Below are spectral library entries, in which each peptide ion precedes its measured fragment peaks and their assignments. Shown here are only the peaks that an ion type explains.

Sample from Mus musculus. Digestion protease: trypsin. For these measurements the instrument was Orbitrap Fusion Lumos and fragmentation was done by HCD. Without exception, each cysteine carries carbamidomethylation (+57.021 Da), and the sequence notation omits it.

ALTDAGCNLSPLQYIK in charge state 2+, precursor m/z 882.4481
129.10	14% [y_1-18]
147.11	27% [y_1]
157.13	28% [a_2]
185.13	40% [b_2]
260.20	17% [y_2]
288.12	18% [TDA internal]
339.20	17% [PLQ internal]
423.26	36% [y_3]
551.33	20% [y_4]
761.46	95% [y_6]
848.49	86% [y_7]
1075.62	41% [y_9]
1235.65	27% [y_10]
1292.66	100% [y_11]
1363.71	35% [y_12]
1478.71	20% [y_13]
Chance of being right: 0.99

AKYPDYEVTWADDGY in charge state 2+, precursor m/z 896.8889
136.08	88% [imm(Y)]
159.09	86% [imm(W)]
182.08	74% [y_1]
200.14	65% [b_2]
239.10	100% [y_2]
363.20	52% [b_3]
540.20	37% [y_5]
966.45	55% [b_8]
1067.51	50% [b_9]
1324.60	42% [b_11]
1439.62	68% [b_12]
Chance of being right: 0.99